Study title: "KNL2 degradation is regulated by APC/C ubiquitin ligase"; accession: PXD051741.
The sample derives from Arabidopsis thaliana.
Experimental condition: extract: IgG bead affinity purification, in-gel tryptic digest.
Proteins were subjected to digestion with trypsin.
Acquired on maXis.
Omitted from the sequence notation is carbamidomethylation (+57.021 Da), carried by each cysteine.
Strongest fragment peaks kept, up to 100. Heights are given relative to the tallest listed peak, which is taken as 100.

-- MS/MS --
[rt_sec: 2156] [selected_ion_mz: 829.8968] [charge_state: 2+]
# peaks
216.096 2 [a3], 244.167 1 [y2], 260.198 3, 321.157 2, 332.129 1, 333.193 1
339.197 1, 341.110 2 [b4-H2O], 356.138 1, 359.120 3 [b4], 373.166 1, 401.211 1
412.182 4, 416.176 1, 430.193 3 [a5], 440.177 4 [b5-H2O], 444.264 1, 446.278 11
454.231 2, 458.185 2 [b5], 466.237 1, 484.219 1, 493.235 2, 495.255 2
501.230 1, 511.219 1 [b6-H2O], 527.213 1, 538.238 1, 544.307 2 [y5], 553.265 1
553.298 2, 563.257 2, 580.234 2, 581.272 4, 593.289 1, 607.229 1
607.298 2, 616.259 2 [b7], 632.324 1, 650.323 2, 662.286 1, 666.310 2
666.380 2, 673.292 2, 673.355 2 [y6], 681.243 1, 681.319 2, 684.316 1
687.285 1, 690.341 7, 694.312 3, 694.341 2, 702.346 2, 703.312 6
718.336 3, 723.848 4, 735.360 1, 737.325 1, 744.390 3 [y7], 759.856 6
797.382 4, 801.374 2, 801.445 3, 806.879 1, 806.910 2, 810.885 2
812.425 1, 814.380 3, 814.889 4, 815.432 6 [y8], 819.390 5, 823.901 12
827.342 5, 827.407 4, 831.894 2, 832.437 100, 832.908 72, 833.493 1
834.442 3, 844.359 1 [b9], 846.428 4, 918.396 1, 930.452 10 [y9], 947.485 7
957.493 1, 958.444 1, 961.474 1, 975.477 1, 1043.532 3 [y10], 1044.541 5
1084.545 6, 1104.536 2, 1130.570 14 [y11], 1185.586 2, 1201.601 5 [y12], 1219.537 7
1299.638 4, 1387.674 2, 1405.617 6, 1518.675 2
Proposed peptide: EGGDVASLDAAEAQTPK
Confidence: 90%
Modified residues: none
Chemical formula: C68H111N19O29
Theoretical neutral mass: 1657.7795 Da
Mass error: -0.3 ppm
Backbone bonds with an ion: 10 of 16
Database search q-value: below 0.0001